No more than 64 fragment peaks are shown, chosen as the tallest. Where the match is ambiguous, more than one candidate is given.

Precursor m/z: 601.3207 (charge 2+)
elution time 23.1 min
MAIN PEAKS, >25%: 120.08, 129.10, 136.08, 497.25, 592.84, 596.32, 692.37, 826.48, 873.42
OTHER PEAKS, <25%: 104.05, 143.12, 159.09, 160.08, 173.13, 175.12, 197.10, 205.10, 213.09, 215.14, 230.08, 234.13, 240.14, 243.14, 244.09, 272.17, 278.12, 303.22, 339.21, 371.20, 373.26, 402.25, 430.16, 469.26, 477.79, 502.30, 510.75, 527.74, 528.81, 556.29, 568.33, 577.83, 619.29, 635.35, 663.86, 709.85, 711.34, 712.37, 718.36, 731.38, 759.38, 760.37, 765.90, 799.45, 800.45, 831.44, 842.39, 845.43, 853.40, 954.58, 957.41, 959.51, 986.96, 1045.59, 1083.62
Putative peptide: IEGAIVSMEPR
Match confidence: 0.90
PTMs: none
Formula: C51H88N14O17S
Error: +8.0 ppm
Explained intensity: 10%
Bond coverage: 6 of 10
Protein: Penicillin-binding protein (C3Y92_04585, A0A4P6HHR4)
Position in protein: 460-470
Residues the ladder does not order: I1-E2, G3-A4, S7-E9
Ion assignments: 175.12 is y1 | 272.17 is y2 | 619.29 is y5 | 718.36 is y6 | 831.44 is y7 | 959.51 is y9 | 243.14 is b2 | 371.20 is b4 | 215.14 is a2 | 104.05 is imm. M

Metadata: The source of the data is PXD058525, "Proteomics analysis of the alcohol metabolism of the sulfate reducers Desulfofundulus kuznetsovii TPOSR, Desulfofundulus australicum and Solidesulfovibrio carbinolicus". Recorded for this sample: material: cells; genotype: wild type; treatment: electron donor: ethanol; dose: 20 mM; medium: sulfate basal medium with cobalt and vitamin B12; time: mid-exponential phase. The sample was digested using trypsin. Instrument: Orbitrap Exploris 480 (fragmentation by HCD).